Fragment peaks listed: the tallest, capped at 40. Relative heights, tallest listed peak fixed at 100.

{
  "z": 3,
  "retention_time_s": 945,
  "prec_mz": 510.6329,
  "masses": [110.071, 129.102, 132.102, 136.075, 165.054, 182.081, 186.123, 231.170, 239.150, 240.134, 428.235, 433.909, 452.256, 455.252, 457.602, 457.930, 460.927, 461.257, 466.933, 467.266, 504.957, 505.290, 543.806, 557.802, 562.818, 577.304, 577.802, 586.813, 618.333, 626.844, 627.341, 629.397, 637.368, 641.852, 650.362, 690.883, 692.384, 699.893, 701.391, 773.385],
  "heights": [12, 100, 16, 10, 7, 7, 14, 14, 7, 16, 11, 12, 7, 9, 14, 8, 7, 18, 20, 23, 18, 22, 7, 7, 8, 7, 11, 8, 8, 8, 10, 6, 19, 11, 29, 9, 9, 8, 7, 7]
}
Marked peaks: 132.102 = y1 +L, 231.170 = y2 +V, 629.397 = y6, 637.368 = y11²⁺, 701.391 = y12²⁺ +Q, 773.385 = b6, 557.802 = b9²⁺ +KNV, 650.362 = b11²⁺ +GK, 699.893 = b12²⁺ +V, 692.384 = y12-H2O²⁺, 239.150 = b2-H2O, 240.134 = b2-NH3, 577.304 = b10-H2O²⁺, 577.802 = b10-NH3²⁺, 641.852 = b11-NH3²⁺, 690.883 = b12-H2O²⁺, 504.957 = precursor-NH3³⁺, 505.290 = precursor-NH3³⁺ 13C
Call: KQMQEKKNVGKVL (confident, 99%)
Mods: none; Formula: C66H120N20O19S; Theoretical neutral mass: 1528.8759 Da; Precursor error: +0.6 ppm; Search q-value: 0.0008; From protein: Synaptic vesicle membrane protein VAT-1 homolog (VAT1, Q99536); Location: 372-384; Termini: one end was not made by the enzyme

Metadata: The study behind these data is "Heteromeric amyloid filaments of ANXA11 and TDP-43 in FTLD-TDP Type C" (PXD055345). The biological material was derived from Homo sapiens. Conditions of this sample: material: prefrontal cortex, sarkosyl-insoluble filament extract; clinical group: FTLD-TDP type C; extract: sarkosyl-insoluble, chymotrypsin digest; fraction: 4. Protein cleavage by chymotrypsin. These are HCD spectra acquired on Q Exactive Plus.